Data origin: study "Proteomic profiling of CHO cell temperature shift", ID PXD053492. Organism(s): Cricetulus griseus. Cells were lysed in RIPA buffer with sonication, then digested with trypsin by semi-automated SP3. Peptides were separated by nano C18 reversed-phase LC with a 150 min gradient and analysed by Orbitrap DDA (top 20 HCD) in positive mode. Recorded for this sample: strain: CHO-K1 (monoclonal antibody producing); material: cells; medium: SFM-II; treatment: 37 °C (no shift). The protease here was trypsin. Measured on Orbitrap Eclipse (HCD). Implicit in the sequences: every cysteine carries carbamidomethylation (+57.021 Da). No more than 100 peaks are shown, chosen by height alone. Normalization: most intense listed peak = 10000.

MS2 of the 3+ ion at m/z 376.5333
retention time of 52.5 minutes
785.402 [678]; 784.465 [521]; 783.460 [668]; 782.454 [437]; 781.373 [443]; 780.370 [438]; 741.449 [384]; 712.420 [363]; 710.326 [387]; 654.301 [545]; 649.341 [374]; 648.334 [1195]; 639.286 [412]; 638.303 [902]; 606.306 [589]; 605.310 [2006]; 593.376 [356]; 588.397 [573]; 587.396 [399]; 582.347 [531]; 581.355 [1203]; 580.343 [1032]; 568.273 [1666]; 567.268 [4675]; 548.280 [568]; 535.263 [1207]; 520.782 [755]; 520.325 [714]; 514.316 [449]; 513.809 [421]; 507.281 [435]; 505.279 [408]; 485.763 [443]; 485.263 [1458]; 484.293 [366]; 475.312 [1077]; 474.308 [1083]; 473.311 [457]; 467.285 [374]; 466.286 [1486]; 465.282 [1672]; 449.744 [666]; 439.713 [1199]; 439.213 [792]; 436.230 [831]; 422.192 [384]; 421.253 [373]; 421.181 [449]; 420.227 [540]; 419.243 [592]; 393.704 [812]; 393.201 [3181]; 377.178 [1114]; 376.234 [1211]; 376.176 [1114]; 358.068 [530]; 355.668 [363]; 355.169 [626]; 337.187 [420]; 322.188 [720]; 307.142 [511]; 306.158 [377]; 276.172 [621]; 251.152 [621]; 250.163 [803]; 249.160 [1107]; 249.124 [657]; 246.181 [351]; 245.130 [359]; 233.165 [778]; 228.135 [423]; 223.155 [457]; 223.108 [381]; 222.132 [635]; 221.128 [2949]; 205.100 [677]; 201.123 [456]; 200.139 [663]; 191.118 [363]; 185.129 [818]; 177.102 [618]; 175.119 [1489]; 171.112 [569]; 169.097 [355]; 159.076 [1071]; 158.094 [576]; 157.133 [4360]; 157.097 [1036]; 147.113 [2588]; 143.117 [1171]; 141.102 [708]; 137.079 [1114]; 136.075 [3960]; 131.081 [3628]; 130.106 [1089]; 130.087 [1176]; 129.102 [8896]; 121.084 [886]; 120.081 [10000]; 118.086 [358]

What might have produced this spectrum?
SAALHIDLCK
Estimated probability: 99%

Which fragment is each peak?
129.102 (y1-18), 130.087 (y1-17), 130.106 (y1-18 M+1), 131.081 (a2), 147.113 (y1), 159.076 (b2), 307.142 (y2), 393.201 (y6^2), 393.704 (y6^2 M+1), 420.227 (y3), 449.744 (y7^2), 485.263 (y8^2), 485.763 (y8^2 M+1), 520.782 (y9^2), 648.334 (y5), 649.341 (y5 M+1), 785.402 (y6)

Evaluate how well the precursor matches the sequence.
Calculated m/z 376.5341 implies an error of -2.1 ppm.